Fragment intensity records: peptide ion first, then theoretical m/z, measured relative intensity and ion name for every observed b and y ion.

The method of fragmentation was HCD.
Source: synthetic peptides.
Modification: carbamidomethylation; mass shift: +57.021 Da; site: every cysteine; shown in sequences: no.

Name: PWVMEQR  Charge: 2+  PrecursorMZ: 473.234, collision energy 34
#1 175.119[510] y1
#2 284.139[399] b2
#3 303.178[318] y2
#4 383.208[100] b3
#5 432.220[48] y3
#6 563.261[329] y4
#7 662.329[999] y5
#8 848.408[776] y6

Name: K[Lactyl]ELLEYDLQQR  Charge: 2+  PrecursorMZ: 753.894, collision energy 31
#1 175.119[460] y1
#2 303.178[173] y2
#3 330.166[999] b2
#4 411.709[7] y6++
#5 431.236[186] y3
#6 443.250[883] b3
#7 544.320[350] y4
#8 556.334[85] b4
#9 589.314[10] y9++
#10 659.347[305] y5
#11 685.377[132] b5
#12 822.410[616] y6
#13 951.453[846] y7
#14 963.467[90] b7
#15 1064.537[833] y8
#16 1076.551[31] b8
#17 1177.621[779] y9
#18 1306.664[250] y10

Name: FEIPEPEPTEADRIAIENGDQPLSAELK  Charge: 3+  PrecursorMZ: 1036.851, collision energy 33
#1 147.113[104] y1
#2 260.197[144] y2
#3 277.118[999] b2
#4 390.202[47] b3
#5 443.256[48] y8++
#6 460.277[114] y4
#7 547.309[175] y5
#8 757.445[284] y7
#9 885.504[63] y8
#10 970.508[45] y18++
#11 1057.552[59] y10
#12 1085.553[32] y20++
#13 1134.079[324] y21++
#14 1171.595[53] y11
#15 1198.601[27] y22++
#16 1247.127[252] y23++
#17 1300.638[47] y12
#18 1360.175[161] y25++
#19 1360.656[257] b25++
#20 1413.722[30] y13
#21 1484.759[24] y14
#22 1511.701[42] b13

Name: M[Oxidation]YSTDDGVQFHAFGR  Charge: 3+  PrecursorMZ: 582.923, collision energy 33
#1 175.119[447] y1
#2 232.140[230] y2
#3 294.156[222] y5++
#4 311.106[350] b2
#5 367.690[130] y6++
#6 379.209[408] y3
#7 398.138[102] b3
#8 431.720[121] y7++
#9 450.246[879] y4
#10 481.254[79] y8++
#11 509.764[361] y9++
#12 567.278[283] y10++
#13 587.305[999] y5
#14 614.213[19] b5
#15 624.791[237] y11++
#16 675.315[210] y12++
#17 718.831[263] y13++
#18 734.373[975] y6
#19 786.261[27] b7
#20 800.363[32] y14++
#21 862.432[987] y7
#22 961.500[115] y8
#23 1018.522[250] y9
#24 1133.549[165] y10
#25 1160.456[11] b10
#26 1248.576[166] y11
#27 1349.623[34] y12

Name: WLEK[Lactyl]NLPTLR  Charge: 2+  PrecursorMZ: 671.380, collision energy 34
#1 175.119[422] y1
#2 288.203[86] y2
#3 300.171[173] b2
#4 389.251[41] y3
#5 429.213[65] b3
#6 457.277[28] y7++
#7 486.303[753] y4
#8 599.388[226] y5
#9 713.430[466] y6
#10 856.456[23] b6
#11 913.547[459] y7
#12 1042.589[999] y8
#13 1155.673[331] y9

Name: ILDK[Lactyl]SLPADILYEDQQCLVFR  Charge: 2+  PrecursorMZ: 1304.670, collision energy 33
#1 175.119[693] y1
#2 227.175[758] b2
#3 322.187[882] y2
#4 342.202[713] b3
#5 421.256[523] y3
#6 534.340[401] y4
#7 542.318[588] b4
#8 629.350[999] b5
#9 742.435[385] b6
#10 1025.551[81] b9

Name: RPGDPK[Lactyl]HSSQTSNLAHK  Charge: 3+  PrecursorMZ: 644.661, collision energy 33
#1 284.172[260] y2
#2 426.210[999] b4
#3 430.722[436] b7++
#4 474.238[334] b8++
#5 723.378[377] b6
#6 732.845[243] b13++
#7 753.887[256] y13++
#8 770.416[161] y7
#9 789.387[186] b14++
#10 824.906[270] b15++
#11 985.506[227] y9
#12 1072.538[158] y10